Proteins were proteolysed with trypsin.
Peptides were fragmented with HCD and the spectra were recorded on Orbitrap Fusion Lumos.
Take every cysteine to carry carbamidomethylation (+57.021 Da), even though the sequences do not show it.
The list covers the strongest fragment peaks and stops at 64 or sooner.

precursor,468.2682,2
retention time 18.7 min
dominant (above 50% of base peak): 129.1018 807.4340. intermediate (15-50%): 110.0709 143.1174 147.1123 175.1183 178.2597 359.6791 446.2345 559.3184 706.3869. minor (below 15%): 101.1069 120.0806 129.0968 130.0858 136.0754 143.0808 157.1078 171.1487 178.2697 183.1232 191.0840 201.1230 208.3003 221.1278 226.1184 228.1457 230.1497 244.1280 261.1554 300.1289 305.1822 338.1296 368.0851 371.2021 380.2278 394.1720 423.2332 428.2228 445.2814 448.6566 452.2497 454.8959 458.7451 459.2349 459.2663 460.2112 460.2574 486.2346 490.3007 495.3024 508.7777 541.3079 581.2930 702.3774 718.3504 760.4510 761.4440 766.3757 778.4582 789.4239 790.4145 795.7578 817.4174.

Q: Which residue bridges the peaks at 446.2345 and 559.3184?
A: The interval measures 113.0839 and matches leucine or isoleucine (L/I), residue mass 113.0841.

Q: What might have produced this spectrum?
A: {"KTFLGQNK": 0.99}

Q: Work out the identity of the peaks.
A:
129.1018: y1-18
807.4340: y7
706.3869: y6
446.2345: y4
559.3184: y5
147.1123: y1
459.2663: prec-18^2
789.4239: b7
130.0858: y1-17
261.1554: y2
428.2228: y4-18
371.2021: y3-18
230.1497: b2
790.4145: y7-17
120.0806: Imm-F
490.3007: b4
300.1289: int(GQN)
101.1069: a1
244.1280: y2-17

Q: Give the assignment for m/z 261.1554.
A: Assignment for m/z 261.1554: y2, i.e. the last 2 residues (NK), charge 1+.

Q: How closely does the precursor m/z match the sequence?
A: theoretical_mz=468.2691; error=-1.9 ppm.

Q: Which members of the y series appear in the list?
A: y1, y2, y4, y5, y6 and y7.

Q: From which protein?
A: RUN and FYVE domain containing 3 (A0A2I3M3G6, Papio anubis), residues 177 to 184; number of other genes with the same peptide: 5.